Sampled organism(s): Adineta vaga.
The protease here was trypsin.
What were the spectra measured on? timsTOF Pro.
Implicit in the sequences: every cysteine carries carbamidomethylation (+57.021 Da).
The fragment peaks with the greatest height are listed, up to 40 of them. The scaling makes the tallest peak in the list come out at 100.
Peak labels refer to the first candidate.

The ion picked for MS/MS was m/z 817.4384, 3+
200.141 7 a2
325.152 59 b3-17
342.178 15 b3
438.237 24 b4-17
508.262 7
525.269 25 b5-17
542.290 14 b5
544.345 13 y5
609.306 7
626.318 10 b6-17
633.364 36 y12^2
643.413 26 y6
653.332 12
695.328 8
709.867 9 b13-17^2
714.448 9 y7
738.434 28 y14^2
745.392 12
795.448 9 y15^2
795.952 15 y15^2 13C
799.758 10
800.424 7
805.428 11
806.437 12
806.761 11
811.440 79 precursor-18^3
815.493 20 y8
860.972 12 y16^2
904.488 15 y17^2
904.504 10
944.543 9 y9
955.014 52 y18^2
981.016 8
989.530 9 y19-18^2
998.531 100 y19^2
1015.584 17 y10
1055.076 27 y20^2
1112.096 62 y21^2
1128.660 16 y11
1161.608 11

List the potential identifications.
QVNLSTSMNPIHLAETAVGLNLK
Probability correct: 99%

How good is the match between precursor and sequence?
That is an error of -2.7 ppm, since the calculated m/z is 817.4406.